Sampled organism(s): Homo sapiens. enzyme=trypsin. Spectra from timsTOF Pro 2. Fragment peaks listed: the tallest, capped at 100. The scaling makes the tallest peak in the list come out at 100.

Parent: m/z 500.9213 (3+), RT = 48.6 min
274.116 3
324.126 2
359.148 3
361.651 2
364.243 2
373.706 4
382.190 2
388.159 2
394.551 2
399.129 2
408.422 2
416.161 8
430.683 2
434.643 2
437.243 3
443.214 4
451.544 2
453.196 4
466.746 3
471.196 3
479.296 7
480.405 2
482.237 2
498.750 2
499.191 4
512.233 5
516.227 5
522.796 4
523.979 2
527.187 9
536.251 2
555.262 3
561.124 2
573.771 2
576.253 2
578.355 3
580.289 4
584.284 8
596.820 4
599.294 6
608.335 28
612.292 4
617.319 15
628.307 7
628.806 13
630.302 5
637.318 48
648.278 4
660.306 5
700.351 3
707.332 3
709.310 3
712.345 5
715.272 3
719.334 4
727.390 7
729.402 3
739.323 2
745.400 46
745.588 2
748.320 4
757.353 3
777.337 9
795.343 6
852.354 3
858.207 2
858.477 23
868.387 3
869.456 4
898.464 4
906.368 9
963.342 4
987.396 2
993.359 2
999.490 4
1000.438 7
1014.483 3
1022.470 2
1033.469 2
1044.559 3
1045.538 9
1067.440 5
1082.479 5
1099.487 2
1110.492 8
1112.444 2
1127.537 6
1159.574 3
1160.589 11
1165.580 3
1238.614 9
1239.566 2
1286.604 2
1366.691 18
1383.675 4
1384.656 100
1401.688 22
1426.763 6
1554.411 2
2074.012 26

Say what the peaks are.
* 1384.66 = y(11)-NH3
* 637.32 = y(10)++
* 745.40 = y(6)
* 608.34 = y(5)
* 858.48 = y(7)
* 1401.69 = y(11)
* 628.81 = y(10)-NH3++
* 479.30 = y(4)
* 628.31 = y(10)-H2O++
* 727.39 = y(6)-H2O
* 580.29 = y(9)++
* 1383.68 = y(11)-H2O
* 1159.57 = y(9)
* 1044.56 = y(8)
* 471.20 = internal-HEGF
* 1022.47 = b(8)

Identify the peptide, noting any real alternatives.
VQNDWLHEGFKK (almost certain)